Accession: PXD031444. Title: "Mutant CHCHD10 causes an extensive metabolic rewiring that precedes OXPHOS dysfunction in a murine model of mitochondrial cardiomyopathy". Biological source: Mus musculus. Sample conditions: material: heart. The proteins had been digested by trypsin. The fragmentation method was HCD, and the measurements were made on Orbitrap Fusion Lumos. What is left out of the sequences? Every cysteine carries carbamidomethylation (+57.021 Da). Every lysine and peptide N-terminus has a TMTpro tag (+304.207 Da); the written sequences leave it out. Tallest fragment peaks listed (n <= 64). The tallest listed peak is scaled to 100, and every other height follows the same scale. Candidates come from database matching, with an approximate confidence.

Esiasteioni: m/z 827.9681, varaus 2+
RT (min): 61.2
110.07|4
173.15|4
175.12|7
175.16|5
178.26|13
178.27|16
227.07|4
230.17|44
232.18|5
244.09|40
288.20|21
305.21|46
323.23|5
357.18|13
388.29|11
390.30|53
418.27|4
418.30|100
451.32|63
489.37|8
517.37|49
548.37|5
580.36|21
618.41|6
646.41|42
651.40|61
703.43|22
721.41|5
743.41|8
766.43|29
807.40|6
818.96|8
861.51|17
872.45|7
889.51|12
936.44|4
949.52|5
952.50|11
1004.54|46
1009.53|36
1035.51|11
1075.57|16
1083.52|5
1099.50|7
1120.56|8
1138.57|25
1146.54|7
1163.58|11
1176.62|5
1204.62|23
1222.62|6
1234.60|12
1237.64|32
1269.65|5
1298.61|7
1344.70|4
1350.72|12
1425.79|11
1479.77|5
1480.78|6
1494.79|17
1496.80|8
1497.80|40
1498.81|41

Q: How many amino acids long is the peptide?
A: The peptide is 9 residues long.

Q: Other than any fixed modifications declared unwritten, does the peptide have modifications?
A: No modification to report.

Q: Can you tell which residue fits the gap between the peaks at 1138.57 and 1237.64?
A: gap=99.07; residue=valine (V); residue mass=99.07

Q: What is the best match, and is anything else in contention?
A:
1. IVEGWDAEK (99%)

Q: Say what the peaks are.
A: 418.30 (b1), 451.32 (y1), 651.40 (y3), 390.30 (a1), 517.37 (b2), 1004.54 (b6), 305.21 (whole tag), 646.41 (b3), 1009.53 (y6), 1237.64 (y8), 766.43 (y4), 1138.57 (y7), 1204.62 (b8), 703.43 (b4), 580.36 (y2), 861.51 (a5), 1075.57 (b7), 889.51 (b5), 952.50 (y5), 1120.56 (y7-18), 818.96 (precursor-18^2), 489.37 (a2), 618.41 (a3), 1176.62 (a8)

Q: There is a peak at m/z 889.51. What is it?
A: m/z 889.51 corresponds to b5, i.e. the first 5 residues (IVEGW), charge 1+.

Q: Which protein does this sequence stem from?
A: Prothrombin (F2, P19221), residues 361 to 369.